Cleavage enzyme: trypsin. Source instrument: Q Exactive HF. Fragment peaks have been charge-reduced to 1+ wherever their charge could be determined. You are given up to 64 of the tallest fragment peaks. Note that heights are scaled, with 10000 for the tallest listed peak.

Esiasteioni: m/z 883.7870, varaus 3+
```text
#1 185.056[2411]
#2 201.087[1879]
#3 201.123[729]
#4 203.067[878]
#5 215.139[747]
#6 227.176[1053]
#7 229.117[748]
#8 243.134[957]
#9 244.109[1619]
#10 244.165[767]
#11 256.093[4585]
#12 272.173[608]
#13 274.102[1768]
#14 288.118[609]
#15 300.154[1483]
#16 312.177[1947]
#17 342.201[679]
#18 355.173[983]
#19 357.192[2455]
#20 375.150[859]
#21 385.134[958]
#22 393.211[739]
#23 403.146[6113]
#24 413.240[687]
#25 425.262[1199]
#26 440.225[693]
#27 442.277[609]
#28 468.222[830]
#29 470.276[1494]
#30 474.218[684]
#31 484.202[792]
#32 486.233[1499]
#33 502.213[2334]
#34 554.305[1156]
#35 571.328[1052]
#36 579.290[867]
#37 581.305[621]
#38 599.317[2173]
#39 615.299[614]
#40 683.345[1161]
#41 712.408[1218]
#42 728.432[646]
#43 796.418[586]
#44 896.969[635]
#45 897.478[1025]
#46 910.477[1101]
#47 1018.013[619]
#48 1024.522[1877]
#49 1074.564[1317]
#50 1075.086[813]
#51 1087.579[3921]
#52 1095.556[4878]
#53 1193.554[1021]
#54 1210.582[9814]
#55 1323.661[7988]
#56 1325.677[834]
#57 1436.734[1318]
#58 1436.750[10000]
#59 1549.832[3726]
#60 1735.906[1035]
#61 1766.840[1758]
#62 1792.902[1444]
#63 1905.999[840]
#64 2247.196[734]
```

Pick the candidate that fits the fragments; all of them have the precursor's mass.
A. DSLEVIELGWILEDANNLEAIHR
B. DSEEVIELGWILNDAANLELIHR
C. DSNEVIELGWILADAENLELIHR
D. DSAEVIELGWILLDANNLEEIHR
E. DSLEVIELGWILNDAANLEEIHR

Candidate D: DSAEVIELGWILLDANNLEEIHR.

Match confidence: 99%
What each peak is: b2-H2O 185.06, internal AE 201.09, internal EV-CO 201.12, b2 203.07, internal IE-CO 215.14, internal IL 227.18, internal EV 229.12, internal IE 243.13, internal GW 244.11, b3-H2O 256.09, b3 274.10, internal SAE 288.12, internal AEV 300.15, y2 312.18, internal EVI 342.20, internal LGW 357.19, a4 375.15, b4-H2O 385.13, b4 403.15, internal AEVI 413.24, y3 425.26, internal LGWI 470.28, a5 474.22, b5-H2O 484.20, internal ELGW 486.23, b5 502.21, y4 554.31, b6 615.30, y5 683.35, y6 796.42, y15²⁺ 896.97, y15²⁺ iso1 897.48, y7 910.48, y8 1024.52, y18²⁺ 1074.56, y9 1095.56, y10-NH3 1193.55, y10 1210.58, y11 1323.66, y12 1436.75, y13 1549.83, y14 1735.91, y15 1792.90, y16 1906.00, y19 2247.20